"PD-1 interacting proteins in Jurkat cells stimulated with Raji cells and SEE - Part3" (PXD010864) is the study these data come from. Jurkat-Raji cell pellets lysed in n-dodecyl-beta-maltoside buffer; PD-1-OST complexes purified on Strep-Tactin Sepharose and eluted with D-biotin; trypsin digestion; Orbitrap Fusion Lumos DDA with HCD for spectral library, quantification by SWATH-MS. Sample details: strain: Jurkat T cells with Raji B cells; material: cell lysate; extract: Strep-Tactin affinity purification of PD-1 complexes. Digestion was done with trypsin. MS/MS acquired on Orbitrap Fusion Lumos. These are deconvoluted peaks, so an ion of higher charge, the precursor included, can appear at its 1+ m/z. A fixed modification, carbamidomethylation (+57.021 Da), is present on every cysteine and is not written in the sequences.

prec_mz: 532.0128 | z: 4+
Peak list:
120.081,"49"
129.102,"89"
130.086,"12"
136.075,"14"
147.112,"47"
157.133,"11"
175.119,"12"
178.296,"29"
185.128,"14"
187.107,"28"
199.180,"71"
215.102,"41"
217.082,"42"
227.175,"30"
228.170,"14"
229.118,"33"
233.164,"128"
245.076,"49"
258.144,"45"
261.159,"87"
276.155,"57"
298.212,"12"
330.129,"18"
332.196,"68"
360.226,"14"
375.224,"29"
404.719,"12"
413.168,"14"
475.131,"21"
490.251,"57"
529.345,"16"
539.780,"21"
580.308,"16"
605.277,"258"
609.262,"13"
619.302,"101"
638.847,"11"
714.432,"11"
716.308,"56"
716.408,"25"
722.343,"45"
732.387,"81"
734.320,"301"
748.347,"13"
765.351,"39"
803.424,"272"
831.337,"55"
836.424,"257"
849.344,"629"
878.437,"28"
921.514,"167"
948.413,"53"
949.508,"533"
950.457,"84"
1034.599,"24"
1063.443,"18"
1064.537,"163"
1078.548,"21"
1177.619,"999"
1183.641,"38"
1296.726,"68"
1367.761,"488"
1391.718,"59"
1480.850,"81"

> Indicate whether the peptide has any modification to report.
No reportable modification.

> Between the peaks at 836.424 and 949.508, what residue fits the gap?
Spacing 113.084 -> leucine or isoleucine (L/I), residue mass 113.084.

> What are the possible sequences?
1. VKLDHDGAILDVDEDDVEK (99%)

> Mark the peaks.
129.102 (y1-H2O), 130.086 (y1-NH3), 147.112 (y1), 157.133 (int AI-CO), 185.128 (int AI), 187.107 (int DV-CO), 199.180 (int IL-CO), 215.102 (int DV), 217.082 (int DE-CO), 227.175 (int IL), 228.170 (b2), 229.118 (int LD), 245.076 (int DE), 258.144 (y2-H2O), 276.155 (y2), 298.212 (int AIL), 330.129 (int DVD), 375.224 (y3), 475.131 (int DEDD), 490.251 (y4), 580.308 (b11-H2O^2), 605.277 (y5), 638.847 (b12^2), 716.308 (y6-H2O), 734.320 (y6), 831.337 (y7-H2O), 836.424 (b8), 849.344 (y7), 921.514 (a9), 948.413 (y8), 949.508 (b9), 1063.443 (y9), 1177.619 (b11), 1391.718 (b13)

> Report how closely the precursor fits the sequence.
The theoretical value, m/z 532.0128, yields a relative error of -0.1 ppm.

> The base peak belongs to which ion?
The m/z 1177.619 peak is b11, meaning the first 11 residues (VKLDHDGAILD), charge 1+.